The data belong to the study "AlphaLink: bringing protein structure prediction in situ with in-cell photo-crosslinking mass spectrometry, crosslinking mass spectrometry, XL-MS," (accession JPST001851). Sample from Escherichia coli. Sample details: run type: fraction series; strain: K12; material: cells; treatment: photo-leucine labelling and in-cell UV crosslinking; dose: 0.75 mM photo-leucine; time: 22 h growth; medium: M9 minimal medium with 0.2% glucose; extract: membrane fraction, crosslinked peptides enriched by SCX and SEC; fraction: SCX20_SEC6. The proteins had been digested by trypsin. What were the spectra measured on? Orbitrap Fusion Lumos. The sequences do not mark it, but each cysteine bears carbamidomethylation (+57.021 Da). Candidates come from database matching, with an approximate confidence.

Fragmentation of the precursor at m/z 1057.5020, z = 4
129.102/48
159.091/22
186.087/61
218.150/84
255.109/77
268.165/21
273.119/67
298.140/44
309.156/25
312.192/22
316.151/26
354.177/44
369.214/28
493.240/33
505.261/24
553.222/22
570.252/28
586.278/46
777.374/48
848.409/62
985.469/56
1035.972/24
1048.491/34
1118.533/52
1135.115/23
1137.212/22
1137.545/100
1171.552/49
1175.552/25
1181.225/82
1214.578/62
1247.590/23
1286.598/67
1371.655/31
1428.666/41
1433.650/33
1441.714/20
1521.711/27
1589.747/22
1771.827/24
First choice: ANSVDTVMGPLTWDEKGDLKGFEFGVFDWHANGTATDAK
Probability: 90%
Molecular formula: C189H276N48O61S | Theoretical neutral mass: 4225.9691 Da | Precursor error: +2.3 ppm | Residues whose order the peaks leave open: A1-N2, V4-D5, T6-M8, G9-F24, G25-V26, F27-D28, N32-T34, A35-D37, A38-K39
Matched peaks:
ion	m/z
y2	218.150
y5	505.261
y8	777.374
y9	848.409
y10	985.469
y10 2+	493.240
y11	1171.552
y11 2+	586.278
y13	1433.650
y15	1589.747
y31 3+	1137.212
y34 3+	1247.590
b2	186.087
b3	273.119
y1-H2O	129.102
y3-NH3	316.151
b3-H2O	255.109
b4-H2O	354.177
b6-H2O	570.252
int. GPL	268.165
int. PLT	312.192
int. GPLT	369.214
immonium W	159.091